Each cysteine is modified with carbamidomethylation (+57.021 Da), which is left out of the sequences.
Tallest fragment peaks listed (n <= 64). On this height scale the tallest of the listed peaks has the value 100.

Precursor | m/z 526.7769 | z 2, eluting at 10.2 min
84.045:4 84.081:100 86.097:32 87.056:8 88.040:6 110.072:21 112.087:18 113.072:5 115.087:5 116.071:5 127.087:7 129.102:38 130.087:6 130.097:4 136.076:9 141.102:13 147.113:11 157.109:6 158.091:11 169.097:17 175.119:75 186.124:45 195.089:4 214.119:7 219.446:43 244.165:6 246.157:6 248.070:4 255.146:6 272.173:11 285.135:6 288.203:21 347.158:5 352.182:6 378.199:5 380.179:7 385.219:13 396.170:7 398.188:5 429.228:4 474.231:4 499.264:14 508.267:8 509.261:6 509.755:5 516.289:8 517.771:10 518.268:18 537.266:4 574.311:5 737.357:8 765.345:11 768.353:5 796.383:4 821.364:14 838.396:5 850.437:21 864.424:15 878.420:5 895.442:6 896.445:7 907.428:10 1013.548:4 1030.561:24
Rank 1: KGSLENNIR and a sodium ion in place of a proton (+21.982 Da), position not fixed by the fragments - good
Source protein: Large ribosomal subunit protein uL16 (RPL10, P41805)
Annotation:
  84.08 imm K-NH3
  86.10 imm L/I
  87.06 imm N
  112.09 imm R-NH3
  157.11 y1-H2O
  158.09 y1-NH3
  169.10 b2-NH3
  175.12 y1
  186.12 b2
  255.15 b3-H2O
  288.20 y2
  385.22 y3-NH3
  499.26 y4-NH3
  516.29 y4
  517.77 p-H2O^2
  518.27 p-NH3^2
  537.27 b5
  737.36 a7
  765.35 b7
  907.43 y8-NH3

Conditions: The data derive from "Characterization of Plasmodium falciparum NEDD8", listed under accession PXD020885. Biological source: Saccharomyces cerevisiae. Recorded for this sample: strain: BY4741; material: anti-HA immunoprecipitate of cell lysate; genotype: rub1 deletion expressing HA-tagged P. falciparum NEDD8; treatment: anti-HA immunoprecipitation; medium: YPD; extract: in-gel tryptic digest. Protease for the digest: trypsin. The mass spectrometer used was Q Exactive HF, with HCD as the fragmentation method.